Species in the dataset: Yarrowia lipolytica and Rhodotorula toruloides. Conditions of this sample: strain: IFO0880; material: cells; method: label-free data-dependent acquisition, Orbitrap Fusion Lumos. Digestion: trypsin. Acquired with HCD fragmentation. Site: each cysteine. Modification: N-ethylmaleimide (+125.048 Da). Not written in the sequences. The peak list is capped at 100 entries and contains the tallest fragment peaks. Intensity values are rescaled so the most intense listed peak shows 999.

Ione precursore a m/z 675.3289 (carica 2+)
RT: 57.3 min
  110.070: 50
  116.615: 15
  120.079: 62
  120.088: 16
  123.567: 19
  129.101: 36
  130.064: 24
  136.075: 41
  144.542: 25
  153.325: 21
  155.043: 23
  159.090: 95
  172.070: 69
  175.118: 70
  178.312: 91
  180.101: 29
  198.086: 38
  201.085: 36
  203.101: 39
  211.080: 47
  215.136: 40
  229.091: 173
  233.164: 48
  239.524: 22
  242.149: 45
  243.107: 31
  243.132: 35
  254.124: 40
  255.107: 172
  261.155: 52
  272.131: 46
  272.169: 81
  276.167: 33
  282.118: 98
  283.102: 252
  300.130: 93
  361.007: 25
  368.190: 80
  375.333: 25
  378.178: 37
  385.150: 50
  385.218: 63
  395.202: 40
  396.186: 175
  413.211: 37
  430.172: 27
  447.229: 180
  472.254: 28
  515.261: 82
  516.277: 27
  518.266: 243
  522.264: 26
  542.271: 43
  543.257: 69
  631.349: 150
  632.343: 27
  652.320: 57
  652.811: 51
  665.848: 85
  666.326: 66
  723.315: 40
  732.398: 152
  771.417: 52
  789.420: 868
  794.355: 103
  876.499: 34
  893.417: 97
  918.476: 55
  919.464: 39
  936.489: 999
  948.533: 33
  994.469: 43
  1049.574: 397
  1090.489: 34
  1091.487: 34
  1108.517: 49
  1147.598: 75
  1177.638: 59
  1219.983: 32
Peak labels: y2 261.16; y5 723.32; y6 794.36; y7 893.42; y8 994.47; y9 1108.52; b3 242.15; y9-H2O 1090.49; y9-NH3 1091.49; p-H2O^2 666.33; immonium F 120.08
Likeliest peptide: GALNTVACSFNK (90%)
Modifications: only the fixed ones
Theoretical neutral mass: 1348.6445 Da
Error: -1.0 ppm
Share of listed intensity explained: 9%
Specificity: one end was not made by the enzyme